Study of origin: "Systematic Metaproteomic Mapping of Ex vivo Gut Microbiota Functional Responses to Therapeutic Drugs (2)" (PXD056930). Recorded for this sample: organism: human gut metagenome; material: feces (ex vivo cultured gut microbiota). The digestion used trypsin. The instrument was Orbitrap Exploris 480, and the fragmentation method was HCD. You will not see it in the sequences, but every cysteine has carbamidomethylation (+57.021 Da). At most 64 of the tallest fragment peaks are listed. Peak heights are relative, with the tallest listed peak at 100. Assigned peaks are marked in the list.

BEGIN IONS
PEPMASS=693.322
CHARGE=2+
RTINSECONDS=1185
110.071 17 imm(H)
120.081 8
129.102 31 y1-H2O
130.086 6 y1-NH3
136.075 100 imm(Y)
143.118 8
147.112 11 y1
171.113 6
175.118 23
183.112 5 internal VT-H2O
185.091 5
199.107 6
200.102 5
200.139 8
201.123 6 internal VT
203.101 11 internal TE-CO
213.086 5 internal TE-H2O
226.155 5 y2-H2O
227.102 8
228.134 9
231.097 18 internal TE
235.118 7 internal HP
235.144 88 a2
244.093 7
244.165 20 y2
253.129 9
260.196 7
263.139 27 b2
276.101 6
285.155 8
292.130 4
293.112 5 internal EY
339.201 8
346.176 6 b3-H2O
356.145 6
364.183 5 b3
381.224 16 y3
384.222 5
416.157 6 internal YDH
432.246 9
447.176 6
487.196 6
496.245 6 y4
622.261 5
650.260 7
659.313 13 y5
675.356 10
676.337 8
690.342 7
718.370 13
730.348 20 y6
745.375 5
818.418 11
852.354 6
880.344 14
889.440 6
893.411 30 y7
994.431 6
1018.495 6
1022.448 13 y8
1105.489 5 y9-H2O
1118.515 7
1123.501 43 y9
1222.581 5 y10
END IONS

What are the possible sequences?
- YVTEYAYDHPK - 99%

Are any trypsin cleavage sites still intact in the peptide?
Missed cleavages: none.